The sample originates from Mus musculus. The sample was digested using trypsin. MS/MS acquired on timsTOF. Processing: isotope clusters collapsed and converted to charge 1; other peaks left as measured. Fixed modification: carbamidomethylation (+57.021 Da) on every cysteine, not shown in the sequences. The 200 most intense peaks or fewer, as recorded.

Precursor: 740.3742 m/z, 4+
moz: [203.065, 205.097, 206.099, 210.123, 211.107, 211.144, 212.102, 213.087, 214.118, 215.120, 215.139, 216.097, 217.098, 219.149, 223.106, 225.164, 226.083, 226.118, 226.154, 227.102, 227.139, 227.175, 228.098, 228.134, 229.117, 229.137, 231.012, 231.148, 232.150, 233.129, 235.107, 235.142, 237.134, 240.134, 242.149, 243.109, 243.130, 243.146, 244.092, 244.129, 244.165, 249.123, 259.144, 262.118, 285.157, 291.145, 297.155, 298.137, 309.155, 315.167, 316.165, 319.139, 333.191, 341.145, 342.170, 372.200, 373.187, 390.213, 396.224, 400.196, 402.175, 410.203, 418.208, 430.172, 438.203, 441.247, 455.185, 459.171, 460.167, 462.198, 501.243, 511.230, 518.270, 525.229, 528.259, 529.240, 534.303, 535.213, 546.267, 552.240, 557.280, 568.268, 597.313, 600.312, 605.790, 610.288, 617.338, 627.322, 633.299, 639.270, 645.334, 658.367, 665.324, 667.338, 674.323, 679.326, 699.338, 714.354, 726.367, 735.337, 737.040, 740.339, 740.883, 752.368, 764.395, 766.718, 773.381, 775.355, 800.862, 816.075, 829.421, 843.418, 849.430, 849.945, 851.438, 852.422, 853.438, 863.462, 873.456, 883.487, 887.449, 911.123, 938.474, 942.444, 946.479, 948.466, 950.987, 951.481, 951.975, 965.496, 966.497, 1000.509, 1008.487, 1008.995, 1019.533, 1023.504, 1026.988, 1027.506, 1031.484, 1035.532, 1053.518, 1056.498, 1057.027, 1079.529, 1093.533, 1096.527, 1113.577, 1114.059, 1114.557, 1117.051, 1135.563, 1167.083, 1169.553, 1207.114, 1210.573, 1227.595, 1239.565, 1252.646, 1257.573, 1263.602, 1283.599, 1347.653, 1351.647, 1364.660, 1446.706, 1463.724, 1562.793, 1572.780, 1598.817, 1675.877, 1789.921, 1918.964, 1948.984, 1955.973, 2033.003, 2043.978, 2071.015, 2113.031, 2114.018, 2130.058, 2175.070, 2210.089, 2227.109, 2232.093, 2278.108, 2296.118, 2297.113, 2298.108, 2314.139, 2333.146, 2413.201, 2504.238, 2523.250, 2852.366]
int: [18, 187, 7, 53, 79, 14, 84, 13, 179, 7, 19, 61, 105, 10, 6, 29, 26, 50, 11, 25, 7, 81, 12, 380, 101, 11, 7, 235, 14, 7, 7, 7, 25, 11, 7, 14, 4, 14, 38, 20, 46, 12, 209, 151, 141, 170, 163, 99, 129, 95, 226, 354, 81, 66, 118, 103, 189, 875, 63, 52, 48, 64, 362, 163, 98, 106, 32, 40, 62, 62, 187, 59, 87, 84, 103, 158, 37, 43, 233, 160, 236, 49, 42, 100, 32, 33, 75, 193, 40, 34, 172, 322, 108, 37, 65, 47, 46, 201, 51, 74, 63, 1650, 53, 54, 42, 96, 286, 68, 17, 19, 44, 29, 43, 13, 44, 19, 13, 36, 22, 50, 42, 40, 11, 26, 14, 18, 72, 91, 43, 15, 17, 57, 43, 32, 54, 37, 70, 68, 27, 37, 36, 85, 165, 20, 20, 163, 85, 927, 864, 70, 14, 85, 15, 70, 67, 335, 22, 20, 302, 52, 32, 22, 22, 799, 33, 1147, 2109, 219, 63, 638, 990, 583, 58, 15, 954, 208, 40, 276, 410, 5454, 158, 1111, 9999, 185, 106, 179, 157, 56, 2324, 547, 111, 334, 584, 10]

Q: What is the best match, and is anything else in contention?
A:
- GFGGVQVSPPNENIVVHNPSRPWWER, very high

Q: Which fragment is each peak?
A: b2 205.097, b2 M+1 206.099, internal PN 212.102, internal GGV 214.118, internal GGV M+1 215.120, internal NE-CO 216.097, internal NE-H2O 226.083, internal VQ 228.134, internal VQ M+1 229.137, internal VH 237.134, internal NE 244.092, b3 262.118, internal GVQ 285.157, a4 291.145, internal QVS-H2O 297.155, internal PPN 309.155, internal QVS 315.167, b4 319.139, internal PNE 341.145, a5 390.213, b5-H2O 400.196, b5 418.208, internal PNEN 455.185, a6 518.270, b6-H2O 528.259, b6-NH3 529.240, b6 546.267, internal PPNEN 552.240, y8^2 557.280, internal PNENI 568.268, y14^3 597.313, y9-NH3^2 605.790, a7 617.338, b7-H2O 627.322, b7 645.334, internal PPNENI 665.324, internal PNENIV 667.338, y10-NH3^2 674.323, b8-H2O 714.354, b9 829.421, y15-H2O^2 950.987, y15-H2O^2 M+1 951.481, y15-H2O^2 M+2 951.975, y16-NH3^2 1008.487, y16-NH3^2 M+1 1008.995, y17-NH3^2 1057.027, y8-NH3 1096.527, y18^2 1114.059, y18^2 M+1 1114.557, b12 1169.553, y20^2 1207.114, y9-NH3 1210.573, y9 1227.595, b13 1283.599, y10 1364.660, y11-NH3 1446.706, y11 1463.724, y12 1562.793, y13 1675.877, y14 1789.921, y15 1918.964, y16 2033.003, y17-NH3 2113.031, y17-NH3 M+1 2114.018, y17 2130.058, y18-NH3 2210.089, y18 2227.109, y19-H2O 2296.118, y19-H2O M+1 2297.113, y19-H2O M+2 2298.108, y19 2314.139, y20 2413.201, y21-H2O 2523.250